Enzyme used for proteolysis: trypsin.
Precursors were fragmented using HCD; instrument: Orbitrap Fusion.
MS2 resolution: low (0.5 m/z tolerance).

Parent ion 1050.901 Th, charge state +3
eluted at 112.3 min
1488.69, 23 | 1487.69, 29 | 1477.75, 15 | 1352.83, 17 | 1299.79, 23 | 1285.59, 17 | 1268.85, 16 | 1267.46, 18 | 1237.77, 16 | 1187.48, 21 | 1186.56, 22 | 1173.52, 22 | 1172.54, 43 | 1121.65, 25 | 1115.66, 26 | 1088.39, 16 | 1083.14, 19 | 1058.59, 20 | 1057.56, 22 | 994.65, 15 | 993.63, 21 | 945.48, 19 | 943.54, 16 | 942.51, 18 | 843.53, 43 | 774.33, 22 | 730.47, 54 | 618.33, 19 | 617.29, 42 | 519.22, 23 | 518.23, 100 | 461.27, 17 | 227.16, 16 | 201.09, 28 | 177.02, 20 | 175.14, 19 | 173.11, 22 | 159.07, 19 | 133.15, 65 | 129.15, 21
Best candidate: SIEPLK[Acetyl]VALQDAGLSVSDIDDVILVGGQTR, very low, 35%
Fragment matches:
  173.11 a2
  175.14 y1
  201.09 b2
  461.27 y4
  518.23 y5
  519.22 y5+i
  617.29 y6
  618.33 y6+i
  730.47 y7
  843.53 y8
  942.51 y9
  993.63 b9
  994.65 b9+i
  1057.56 y10
  1121.65 b10
  1172.54 y11
  1173.52 y11+i
  1267.46 b24(2+)
  1285.59 y12
  1477.75 b14
  1487.69 y14